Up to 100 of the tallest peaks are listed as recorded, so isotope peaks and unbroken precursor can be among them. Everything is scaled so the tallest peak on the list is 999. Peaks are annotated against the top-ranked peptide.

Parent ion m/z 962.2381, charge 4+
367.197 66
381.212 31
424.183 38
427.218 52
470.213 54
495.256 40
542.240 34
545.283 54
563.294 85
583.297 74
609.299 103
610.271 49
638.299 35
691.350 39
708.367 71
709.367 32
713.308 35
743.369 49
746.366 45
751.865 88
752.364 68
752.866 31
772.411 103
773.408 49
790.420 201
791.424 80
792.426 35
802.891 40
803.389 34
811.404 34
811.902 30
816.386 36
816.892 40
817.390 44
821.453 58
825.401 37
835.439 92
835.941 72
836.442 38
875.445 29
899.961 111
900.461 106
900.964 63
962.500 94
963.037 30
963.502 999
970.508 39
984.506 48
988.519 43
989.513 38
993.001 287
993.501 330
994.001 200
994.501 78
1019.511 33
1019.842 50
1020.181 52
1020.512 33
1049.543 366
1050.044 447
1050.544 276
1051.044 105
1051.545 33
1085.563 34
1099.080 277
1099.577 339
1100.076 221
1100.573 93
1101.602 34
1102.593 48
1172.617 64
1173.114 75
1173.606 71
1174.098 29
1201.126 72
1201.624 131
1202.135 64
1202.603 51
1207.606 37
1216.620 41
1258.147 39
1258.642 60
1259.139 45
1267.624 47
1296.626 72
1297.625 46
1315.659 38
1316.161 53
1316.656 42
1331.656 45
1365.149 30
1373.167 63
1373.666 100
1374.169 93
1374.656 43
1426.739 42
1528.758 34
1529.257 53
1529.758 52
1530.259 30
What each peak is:
| m/z | ion |
|---|---|
| 367.197 | y3 |
| 495.256 | y4 |
| 609.299 | y5 |
| 708.367 | y6 |
| 821.453 | y7 |
| 984.506 | y8 |
| 1085.563 | y9 |
| 1426.739 | y12 |
| 835.439 | y14^2 |
| 899.961 | y15^2 |
| 993.001 | y16^2 |
| 1049.543 | y17^2 |
| 1099.080 | y18^2 |
| 1172.617 | y19^2 |
| 1201.126 | y20^2 |
| 1258.147 | y21^2 |
| 1373.167 | y23^2 |
| 1528.758 | y26^2 |
| 1019.511 | y26^3 |
| 691.350 | b6 |
| 790.420 | b7 |
| 988.519 | b9 |
| 1101.602 | b10 |
| 1216.620 | b11 |
| 1331.656 | b12 |
| 751.865 | b14^2 |
| 825.401 | b15^2 |
| 1315.659 | b23^2 |
| 772.411 | b7-H2O |
| 970.508 | b9-H2O |
| 816.386 | b15-H2O^2 |
| 816.892 | b15-NH3^2 |
| 427.218 | int PTID |
| 563.294 | int PQHTV |
| 709.367 | y6 13C |
| 752.364 | b14^2 13C |
| 752.866 | b14^2 13C2 |
| 773.408 | b7-H2O 13C |
| 791.424 | b7 13C |
| 792.426 | b7 13C2 |
| 817.390 | b15-NH3^2 13C |
| 835.941 | y14^2 13C |
| 836.442 | y14^2 13C2 |
| 900.461 | y15^2 13C |
| 900.964 | y15^2 13C2 |
| 993.501 | y16^2 13C |
| 994.001 | y16^2 13C2 |
| 994.501 | y16^2 13C3 |
| 1019.842 | y26^3 13C |
| 1020.181 | y26^3 13C2 |
| 1020.512 | y26^3 13C3 |
| 1050.044 | y17^2 13C |
| 1050.544 | y17^2 13C2 |
| 1051.044 | y17^2 13C3 |
| 1099.577 | y18^2 13C |
| 1100.076 | y18^2 13C2 |
| 1100.573 | y18^2 13C3 |
| 1173.114 | y19^2 13C |
| 1173.606 | y19^2 13C2 |
| 1174.098 | y19^2 13C3 |
| 1201.624 | y20^2 13C |
| 1202.135 | y20^2 13C2 |
| 1258.642 | y21^2 13C |
| 1259.139 | y21^2 13C2 |
| 1316.161 | b23^2 13C |
| 1316.656 | b23^2 13C2 |
| 1373.666 | y23^2 13C |
| 1374.169 | y23^2 13C2 |
| 1529.257 | y26^2 13C |
| 1529.758 | y26^2 13C2 |
| 1530.259 | y26^2 13C3 |
Proposed peptide: LNPQHTVPTIDDNGFVLWESRPIMTYLVNQYGK (0.99)
Chemical formula: C175H265N45O51S | Precursor error: -0.4 ppm | Share of listed intensity explained: 75% | Backbone bonds with an ion: 22 of 32 | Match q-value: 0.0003 | Species: Psylliodes chrysocephalus | Measured neutral mass: 3844.923 Da

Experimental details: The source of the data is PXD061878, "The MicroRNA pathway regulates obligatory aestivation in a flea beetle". The sample under study is from Psylliodes chrysocephalus. Sample conditions: material: whole body, adult females (pool of 4). Digestion protease: trypsin. Spectra from Q Exactive, fragmentation method HCD.